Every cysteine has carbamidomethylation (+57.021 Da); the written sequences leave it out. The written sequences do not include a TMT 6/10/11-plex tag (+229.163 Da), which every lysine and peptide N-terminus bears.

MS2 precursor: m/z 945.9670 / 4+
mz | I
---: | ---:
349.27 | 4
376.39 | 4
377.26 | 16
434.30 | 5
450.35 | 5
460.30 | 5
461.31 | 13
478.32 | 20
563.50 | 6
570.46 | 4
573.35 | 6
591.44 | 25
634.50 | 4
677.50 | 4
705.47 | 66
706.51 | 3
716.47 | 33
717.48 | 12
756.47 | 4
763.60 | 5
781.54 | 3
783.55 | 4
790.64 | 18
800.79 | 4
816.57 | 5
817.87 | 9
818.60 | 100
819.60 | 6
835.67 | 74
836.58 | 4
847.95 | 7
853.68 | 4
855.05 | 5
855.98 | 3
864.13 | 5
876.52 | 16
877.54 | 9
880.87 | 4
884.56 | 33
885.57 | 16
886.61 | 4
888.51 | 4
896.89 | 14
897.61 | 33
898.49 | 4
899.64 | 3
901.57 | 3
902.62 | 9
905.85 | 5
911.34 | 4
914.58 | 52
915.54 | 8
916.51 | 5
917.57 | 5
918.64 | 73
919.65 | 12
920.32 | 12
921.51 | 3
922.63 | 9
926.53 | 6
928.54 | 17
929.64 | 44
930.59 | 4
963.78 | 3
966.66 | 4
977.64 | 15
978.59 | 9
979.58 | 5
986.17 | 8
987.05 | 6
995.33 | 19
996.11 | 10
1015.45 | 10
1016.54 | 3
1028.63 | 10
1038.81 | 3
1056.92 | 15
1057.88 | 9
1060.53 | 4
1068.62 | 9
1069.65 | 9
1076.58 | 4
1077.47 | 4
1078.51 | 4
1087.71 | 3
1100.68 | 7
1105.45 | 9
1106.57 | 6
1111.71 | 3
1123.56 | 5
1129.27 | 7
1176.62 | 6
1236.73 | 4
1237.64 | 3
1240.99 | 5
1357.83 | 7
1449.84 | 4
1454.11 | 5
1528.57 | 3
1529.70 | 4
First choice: SGSPPTQPSPASDSGSGYVPGSVSAAFVTCPNEK - strong
Elemental formula: C157[13C]8H256N40[15N]2O57S; Calculated mass: 3779.8354 Da; Error: +0.9 ppm; Explained intensity: 26%; Cleavages seen: 12 of 33; Protein: Protein CutA (CUTA, O60888); Protein's organism: Homo sapiens; Neutral mass: 3779.839 Da; Termini: one end was not made by the enzyme
Peak annotations:
y1	376.39
y4	716.47
y5	876.52
y6	977.64
y7	1076.58
y18++	1056.92
b3	461.31
b6	756.47
b7	884.56
b9	1068.62
b11	1236.73
b16++	835.67
b19++	995.33
b19-H2O++	986.17
y4 isotope	717.48
y5 isotope	877.54
b7 isotope	885.57
y6 isotope	978.59
b11 isotope	1237.64

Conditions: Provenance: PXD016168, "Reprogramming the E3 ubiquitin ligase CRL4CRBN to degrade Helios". Sample source (organism): Homo sapiens. Sample conditions: run type: fraction series; strain: Jurkat; material: cells; health: T-cell acute lymphoblastic leukemia cell line; time: 4 hours; tmt channels: vehicle (DMSO) x3, ALV1 1 µM, ALV2 1 µM; fraction: 8. Peptides were generated by digestion with trypsin. MS instrument: Orbitrap Fusion Lumos | fragmentation: CID. The fragment scans are low resolution (about ±0.5 m/z).